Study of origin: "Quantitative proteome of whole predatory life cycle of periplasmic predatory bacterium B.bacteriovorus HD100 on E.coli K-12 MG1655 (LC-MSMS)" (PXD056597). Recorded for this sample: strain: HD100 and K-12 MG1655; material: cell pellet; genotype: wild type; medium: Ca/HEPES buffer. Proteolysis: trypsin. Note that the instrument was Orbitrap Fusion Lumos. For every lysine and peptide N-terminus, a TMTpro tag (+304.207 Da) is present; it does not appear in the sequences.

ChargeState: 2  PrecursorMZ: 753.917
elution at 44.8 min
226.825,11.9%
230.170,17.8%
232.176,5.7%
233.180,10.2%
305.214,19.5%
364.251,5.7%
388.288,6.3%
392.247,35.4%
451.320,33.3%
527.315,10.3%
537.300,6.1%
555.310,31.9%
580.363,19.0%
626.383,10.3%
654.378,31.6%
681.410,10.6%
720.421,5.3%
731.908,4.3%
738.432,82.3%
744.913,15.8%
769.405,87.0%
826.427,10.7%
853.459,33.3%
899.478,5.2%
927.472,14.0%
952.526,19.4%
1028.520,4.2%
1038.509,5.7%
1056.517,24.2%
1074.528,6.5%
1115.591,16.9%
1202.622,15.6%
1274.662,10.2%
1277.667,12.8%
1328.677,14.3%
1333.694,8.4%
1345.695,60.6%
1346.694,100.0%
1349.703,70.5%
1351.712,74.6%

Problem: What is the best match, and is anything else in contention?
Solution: SYVDGTEK
Probability: 99%

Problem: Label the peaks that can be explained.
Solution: 451.320 is y1, 580.363 is y2, 681.410 is y3, 738.432 is y4, 853.459 is y5, 952.526 is y6, 1115.591 is y7, 392.247 is b1, 555.310 is b2, 654.378 is b3, 769.405 is b4, 826.427 is b5, 927.472 is b6, 1056.517 is b7, 720.421 is y4-H2O, 537.300 is b2-H2O, 1038.509 is b7-H2O, 364.251 is a1, 527.315 is a2, 626.383 is a3, 899.478 is a6, 1028.520 is a7, 744.913 is precursor-H2O^2, 305.214 is tag ion

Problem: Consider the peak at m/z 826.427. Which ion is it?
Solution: m/z 826.427 is labelled b5, which refers to the first 5 residues (SYVDG), charge 1+.